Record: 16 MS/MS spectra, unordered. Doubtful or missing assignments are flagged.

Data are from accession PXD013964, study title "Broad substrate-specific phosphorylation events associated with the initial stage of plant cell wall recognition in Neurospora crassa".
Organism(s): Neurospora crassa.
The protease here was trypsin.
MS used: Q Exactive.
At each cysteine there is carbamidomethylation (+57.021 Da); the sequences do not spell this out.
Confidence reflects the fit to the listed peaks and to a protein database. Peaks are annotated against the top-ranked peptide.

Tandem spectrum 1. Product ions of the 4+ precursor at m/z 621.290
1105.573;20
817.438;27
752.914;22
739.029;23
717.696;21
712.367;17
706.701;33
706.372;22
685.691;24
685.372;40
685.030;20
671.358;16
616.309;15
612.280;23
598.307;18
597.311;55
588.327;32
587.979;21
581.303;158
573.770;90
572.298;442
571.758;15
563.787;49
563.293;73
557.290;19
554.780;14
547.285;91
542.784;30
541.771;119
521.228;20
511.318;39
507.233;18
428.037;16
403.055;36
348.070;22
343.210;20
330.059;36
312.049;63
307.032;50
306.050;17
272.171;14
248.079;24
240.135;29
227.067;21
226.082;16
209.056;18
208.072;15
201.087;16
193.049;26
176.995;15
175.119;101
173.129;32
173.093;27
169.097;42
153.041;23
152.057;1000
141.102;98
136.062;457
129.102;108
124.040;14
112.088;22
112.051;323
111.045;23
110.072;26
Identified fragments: none
Putative IDs: no peptide assigned

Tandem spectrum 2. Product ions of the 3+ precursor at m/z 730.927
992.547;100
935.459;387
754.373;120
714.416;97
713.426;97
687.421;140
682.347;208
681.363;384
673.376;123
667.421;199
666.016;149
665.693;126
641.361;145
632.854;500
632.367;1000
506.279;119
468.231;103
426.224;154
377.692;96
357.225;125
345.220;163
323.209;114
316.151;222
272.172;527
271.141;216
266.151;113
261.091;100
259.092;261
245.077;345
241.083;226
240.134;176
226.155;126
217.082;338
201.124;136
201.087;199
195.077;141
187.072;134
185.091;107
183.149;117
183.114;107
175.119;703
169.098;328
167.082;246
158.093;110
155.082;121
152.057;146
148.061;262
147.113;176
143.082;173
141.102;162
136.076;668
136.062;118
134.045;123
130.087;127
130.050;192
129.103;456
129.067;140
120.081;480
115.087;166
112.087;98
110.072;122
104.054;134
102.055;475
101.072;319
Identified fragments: none
Putative IDs: no reliable match

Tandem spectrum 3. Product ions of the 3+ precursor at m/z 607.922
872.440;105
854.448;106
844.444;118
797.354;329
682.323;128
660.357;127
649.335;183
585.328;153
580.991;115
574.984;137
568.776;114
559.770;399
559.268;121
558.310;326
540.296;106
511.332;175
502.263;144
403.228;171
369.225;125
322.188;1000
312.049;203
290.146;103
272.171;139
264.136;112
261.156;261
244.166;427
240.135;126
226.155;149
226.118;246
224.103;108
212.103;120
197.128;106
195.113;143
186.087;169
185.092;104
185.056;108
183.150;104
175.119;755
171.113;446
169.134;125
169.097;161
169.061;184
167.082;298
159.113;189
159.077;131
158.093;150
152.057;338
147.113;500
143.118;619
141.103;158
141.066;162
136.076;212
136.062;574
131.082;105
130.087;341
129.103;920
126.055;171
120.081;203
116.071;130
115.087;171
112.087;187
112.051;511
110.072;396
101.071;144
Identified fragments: none
Putative IDs: unknown

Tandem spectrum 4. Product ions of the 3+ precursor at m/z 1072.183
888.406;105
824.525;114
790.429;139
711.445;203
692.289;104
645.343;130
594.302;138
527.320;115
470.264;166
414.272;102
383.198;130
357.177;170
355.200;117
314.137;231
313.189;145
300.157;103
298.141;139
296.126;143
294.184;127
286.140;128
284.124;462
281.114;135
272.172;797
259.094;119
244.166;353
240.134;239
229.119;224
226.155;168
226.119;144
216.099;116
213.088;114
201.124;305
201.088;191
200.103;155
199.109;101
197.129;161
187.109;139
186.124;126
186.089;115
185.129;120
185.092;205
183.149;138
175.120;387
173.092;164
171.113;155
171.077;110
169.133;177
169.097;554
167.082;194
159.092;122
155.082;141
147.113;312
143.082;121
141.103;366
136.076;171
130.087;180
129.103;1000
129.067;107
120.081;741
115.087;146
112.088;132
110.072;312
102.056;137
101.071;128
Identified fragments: none
Putative IDs: no confident match

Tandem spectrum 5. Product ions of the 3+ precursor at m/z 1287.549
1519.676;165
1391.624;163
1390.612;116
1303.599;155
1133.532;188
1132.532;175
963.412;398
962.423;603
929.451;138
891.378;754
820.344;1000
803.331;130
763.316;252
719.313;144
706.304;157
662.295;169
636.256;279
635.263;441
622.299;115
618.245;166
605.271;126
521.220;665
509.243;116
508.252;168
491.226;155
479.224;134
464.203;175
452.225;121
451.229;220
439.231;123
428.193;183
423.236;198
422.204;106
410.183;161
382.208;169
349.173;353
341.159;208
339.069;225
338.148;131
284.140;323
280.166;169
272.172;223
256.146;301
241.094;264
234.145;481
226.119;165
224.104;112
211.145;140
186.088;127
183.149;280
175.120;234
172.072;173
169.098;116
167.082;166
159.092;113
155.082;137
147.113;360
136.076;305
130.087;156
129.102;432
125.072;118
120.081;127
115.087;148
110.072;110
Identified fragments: none
Putative IDs: unassigned

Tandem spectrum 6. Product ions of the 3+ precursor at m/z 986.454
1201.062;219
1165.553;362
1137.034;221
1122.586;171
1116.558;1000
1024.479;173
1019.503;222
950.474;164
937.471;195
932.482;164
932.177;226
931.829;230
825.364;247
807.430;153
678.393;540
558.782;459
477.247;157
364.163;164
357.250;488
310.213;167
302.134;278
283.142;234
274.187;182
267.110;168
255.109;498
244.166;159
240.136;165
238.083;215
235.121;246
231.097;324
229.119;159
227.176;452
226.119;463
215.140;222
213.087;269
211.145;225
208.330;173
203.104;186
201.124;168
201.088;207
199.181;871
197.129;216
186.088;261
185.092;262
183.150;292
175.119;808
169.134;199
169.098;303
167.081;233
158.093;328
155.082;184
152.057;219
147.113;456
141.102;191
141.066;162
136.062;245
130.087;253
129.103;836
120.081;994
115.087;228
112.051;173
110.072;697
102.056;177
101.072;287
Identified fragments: none
Putative IDs: unknown

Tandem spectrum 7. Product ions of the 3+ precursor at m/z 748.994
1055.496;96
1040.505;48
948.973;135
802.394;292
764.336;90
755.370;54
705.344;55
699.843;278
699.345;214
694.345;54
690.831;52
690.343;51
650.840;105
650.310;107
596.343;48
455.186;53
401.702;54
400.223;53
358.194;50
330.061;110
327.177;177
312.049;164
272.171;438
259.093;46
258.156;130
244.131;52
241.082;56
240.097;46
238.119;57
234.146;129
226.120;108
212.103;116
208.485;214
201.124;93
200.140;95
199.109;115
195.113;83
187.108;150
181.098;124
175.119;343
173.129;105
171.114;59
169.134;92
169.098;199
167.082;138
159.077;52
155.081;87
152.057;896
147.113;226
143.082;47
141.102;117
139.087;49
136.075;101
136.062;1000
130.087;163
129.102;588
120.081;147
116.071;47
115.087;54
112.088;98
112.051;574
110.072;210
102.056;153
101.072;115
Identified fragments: 147.113 (y1 +K), 705.344 (y6), 802.394 (y7 +P), 401.702 (y7++), 258.156 (b2 +RT), 129.102 (y1-H2O), 130.087 (y1-NH3), 200.140 (y2-H2O), 201.124 (y2-NH3), 327.177 (b3-H3PO4), 101.072 (imm. Q), 102.056 (imm. E), 112.088 (imm. R-NH3), 120.081 (imm. F)
Putative IDs:
1. RTS[+79.9663]PDKGEEESFPTEEQAK - 75%
2. RTSPDKGEEES[+79.9663]FPTEEQAK - 10%
Too few site-determining ions to place the modification firmly.
From protein: Tyrosyl-DNA phosphodiesterase (NCU06345, Q7S9W1)

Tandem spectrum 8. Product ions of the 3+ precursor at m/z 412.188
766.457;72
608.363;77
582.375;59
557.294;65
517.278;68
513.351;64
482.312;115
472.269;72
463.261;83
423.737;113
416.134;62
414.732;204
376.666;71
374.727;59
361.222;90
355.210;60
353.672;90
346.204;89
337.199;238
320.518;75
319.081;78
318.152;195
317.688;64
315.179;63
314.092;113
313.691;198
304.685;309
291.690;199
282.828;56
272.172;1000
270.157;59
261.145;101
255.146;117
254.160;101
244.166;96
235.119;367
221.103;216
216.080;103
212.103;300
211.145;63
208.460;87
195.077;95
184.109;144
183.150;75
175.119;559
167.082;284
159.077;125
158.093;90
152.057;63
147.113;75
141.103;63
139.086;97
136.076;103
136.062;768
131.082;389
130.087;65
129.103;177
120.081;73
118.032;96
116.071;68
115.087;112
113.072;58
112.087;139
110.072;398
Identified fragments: none
Putative IDs: not identified

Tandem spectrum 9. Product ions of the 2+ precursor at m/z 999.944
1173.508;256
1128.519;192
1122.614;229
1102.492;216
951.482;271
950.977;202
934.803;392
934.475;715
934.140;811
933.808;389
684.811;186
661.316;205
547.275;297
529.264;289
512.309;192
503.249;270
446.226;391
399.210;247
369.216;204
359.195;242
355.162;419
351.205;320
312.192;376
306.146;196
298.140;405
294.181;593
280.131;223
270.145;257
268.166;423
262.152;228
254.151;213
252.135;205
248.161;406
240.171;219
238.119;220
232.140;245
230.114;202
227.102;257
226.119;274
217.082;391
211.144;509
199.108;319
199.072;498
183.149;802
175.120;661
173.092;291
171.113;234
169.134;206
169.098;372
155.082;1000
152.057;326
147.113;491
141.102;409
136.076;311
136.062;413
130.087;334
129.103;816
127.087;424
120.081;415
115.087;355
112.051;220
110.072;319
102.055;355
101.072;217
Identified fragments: none
Putative IDs: not identified

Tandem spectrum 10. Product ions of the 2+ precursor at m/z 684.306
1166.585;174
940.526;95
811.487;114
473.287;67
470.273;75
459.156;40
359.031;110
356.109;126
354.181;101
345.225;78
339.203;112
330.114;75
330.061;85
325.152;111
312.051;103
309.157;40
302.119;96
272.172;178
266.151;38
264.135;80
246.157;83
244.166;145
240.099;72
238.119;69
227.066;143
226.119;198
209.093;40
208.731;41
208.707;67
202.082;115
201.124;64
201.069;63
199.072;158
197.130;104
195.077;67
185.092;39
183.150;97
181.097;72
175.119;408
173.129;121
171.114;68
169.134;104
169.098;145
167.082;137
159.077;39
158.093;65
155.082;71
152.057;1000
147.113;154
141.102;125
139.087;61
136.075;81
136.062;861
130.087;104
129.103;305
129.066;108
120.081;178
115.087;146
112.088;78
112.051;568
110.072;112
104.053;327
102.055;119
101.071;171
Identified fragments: 175.119 (y1 +R), 246.157 (y2 +A), 345.225 (y3 +V), 473.287 (y4 +Q), 811.487 (y7 +QPL), 940.526 (y8 +E), 158.093 (y1-NH3), 201.069 (b2-H3PO4), 330.114 (b3-H3PO4), 459.156 (b4-H3PO4), 101.071 (imm. Q), 102.055 (imm. E), 104.053 (imm. M), 112.088 (imm. R-NH3)
Putative IDs:
1. MS[+79.9663]EEQPLQVAR - 95%
Calculated monoisotopic mass: 1366.5952 Da
From protein: 26S proteasome regulatory subunit 7 homolog (rpt-1, Q7SDQ8)
Order taken from the database: M1-E3, Q5-L7

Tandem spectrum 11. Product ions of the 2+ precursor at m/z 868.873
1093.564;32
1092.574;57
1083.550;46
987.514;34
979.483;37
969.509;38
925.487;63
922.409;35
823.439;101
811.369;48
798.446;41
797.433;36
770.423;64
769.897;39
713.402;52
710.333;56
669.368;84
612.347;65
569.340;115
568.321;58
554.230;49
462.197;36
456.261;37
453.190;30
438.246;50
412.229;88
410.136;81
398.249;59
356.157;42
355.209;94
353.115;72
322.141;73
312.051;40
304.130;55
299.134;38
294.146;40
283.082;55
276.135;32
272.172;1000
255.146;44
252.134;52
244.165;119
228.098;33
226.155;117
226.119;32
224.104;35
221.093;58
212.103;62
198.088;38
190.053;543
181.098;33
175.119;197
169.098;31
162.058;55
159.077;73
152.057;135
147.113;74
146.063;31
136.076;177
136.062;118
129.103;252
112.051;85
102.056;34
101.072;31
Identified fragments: none
Putative IDs: no peptide assigned

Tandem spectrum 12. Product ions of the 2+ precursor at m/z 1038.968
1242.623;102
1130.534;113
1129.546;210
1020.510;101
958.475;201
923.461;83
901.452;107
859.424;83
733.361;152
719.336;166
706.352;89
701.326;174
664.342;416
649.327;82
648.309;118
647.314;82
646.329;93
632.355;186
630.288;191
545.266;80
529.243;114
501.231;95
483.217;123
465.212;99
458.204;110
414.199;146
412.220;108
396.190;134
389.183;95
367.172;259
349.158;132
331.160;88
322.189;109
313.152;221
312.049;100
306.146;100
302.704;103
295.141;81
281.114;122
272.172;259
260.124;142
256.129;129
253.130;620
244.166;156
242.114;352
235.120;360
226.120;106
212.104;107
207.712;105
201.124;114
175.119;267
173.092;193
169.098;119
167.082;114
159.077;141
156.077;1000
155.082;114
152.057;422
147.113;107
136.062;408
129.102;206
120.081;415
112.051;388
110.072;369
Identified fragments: none
Putative IDs: unknown

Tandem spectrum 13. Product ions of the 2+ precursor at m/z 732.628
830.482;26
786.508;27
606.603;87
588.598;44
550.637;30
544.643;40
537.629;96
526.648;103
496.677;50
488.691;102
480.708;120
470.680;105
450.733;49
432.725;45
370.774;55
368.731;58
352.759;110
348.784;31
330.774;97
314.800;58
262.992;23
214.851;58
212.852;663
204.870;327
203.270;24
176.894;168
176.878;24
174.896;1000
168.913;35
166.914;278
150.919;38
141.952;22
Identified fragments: none
Putative IDs: unassigned

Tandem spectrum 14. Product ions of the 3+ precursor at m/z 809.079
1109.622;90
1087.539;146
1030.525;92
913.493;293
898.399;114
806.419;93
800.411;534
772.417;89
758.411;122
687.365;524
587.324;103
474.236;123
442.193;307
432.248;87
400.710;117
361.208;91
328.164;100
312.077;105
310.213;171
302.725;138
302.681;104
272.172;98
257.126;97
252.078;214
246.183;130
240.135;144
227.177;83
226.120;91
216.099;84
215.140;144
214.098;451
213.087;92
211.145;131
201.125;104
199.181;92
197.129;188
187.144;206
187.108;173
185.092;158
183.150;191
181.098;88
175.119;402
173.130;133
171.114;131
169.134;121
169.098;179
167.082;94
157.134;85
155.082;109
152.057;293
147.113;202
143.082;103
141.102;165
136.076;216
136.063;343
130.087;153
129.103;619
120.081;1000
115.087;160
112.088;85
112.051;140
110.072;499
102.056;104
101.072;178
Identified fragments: none
Putative IDs: not identified

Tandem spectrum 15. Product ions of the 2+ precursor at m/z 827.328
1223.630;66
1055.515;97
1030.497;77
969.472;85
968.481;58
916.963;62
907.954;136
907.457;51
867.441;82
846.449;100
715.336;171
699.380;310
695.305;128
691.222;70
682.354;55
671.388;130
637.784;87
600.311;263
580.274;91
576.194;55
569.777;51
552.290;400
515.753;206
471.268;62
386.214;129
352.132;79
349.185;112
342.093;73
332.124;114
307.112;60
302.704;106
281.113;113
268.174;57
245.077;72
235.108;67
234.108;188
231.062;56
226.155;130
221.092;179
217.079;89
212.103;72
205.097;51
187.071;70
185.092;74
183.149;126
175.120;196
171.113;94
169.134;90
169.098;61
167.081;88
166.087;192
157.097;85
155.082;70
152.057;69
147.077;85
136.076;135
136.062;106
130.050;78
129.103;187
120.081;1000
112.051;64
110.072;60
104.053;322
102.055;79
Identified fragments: none
Putative IDs: no peptide assigned

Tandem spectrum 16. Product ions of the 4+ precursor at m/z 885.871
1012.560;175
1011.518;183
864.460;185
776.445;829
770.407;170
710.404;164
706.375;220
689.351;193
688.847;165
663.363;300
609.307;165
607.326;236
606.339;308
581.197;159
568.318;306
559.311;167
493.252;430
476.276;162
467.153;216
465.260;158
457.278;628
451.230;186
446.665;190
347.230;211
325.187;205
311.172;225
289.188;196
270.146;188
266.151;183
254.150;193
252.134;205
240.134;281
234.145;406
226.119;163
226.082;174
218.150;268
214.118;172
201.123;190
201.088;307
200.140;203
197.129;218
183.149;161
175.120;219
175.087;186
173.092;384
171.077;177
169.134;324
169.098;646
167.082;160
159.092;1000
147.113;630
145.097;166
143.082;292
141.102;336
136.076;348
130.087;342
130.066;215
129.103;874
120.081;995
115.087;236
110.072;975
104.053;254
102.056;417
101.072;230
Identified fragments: none
Putative IDs: unidentified